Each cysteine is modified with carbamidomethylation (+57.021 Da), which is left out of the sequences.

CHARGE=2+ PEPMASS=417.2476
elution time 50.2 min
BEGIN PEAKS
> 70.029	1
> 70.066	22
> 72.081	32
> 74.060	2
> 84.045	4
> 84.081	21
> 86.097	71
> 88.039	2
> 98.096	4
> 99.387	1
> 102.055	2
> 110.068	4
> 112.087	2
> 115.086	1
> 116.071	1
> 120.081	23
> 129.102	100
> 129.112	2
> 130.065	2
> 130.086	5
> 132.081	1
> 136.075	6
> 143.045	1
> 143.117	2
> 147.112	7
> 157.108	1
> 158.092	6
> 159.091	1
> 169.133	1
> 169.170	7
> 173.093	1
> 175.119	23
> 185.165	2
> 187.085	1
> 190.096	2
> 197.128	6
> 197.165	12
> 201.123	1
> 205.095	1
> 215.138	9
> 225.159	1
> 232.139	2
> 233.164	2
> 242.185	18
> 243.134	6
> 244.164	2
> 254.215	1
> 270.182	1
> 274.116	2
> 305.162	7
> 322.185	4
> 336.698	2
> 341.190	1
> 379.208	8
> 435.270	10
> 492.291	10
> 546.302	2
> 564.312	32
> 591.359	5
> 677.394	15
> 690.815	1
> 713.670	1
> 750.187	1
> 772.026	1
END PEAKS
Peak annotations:
* 86.097 = imm. L/I
* 72.081 = imm. V
* 120.081 = imm. F
* 175.119 = y1
* 492.291 = y4
* 215.138 = a2
* 379.208 = y3
* 158.092 = y1-17
* 243.134 = b2
* 591.359 = y5
* 84.045 = imm. E-18
* 112.087 = imm. R-17
* 102.055 = a1
* 232.139 = y2
* 129.112 = imm. R
* 157.108 = y1-18
First choice: ELVLFGR (0.95)
Precursor error: -0.0 ppm | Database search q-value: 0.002 | Source protein: glycine--tRNA ligase (PTTT1_LOCUS54083, A0A8J9SY75) | Residues: 214-220 | Precursor neutral mass: 832.481 Da

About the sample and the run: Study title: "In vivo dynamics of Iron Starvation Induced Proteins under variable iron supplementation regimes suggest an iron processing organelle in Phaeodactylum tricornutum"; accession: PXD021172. Taxon: Phaeodactylum tricornutum. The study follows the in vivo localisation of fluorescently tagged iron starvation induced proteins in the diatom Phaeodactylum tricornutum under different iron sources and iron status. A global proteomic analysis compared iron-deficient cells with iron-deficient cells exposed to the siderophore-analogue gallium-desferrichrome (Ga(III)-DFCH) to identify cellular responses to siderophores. Recorded for this sample: material: cells. Protease used: trypsin. Instrument for these spectra: Q Exactive Plus.